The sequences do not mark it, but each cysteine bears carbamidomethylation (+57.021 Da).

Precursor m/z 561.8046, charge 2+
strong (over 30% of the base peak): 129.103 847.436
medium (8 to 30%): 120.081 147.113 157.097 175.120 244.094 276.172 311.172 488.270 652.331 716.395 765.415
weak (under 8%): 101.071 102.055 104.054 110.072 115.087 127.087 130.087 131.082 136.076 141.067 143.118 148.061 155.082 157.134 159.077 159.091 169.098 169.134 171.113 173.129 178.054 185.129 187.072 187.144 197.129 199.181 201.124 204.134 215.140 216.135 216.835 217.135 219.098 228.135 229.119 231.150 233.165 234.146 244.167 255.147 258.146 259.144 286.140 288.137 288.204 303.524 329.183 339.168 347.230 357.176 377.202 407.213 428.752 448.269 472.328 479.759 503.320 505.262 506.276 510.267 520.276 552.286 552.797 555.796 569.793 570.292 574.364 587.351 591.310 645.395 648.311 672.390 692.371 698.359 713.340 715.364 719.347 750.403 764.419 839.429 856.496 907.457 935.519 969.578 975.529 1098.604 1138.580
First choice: FKMEDAILR [secure]
Calculated monoisotopic mass: 1121.5903 Da
Intensity explained: 27%
Bond coverage: 7 of 8
Protein match: Anti-sigma F factor antagonist (spoIIAA, A0ABT6TF16)
Measured neutral mass: 1121.595 Da
Order not shown by the fragments: A6-I7
Annotated peaks: {"Imm-E": 102.06, "Imm-M": 104.05, "Imm-F": 120.08, "y1": 175.12, "b2-17": 259.14, "b2": 276.17, "y2": 288.20, "b3": 407.21, "y4": 472.33, "y8-17^2+": 479.76, "y8^2+": 488.27, "p-18^2+": 552.80, "y5": 587.35, "y6": 716.40, "y7": 847.44, "y8": 975.53}

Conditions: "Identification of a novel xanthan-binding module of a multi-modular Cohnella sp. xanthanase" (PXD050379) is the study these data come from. Species of origin: Cohnella sp. Sample details: strain: 56 VKM B-36720; genome: JAZDQE000000000; material: culture supernatant (secretome); extract: in-gel tryptic digest. Protease: trypsin. Data were collected with HCD fragmentation on Q Exactive HF.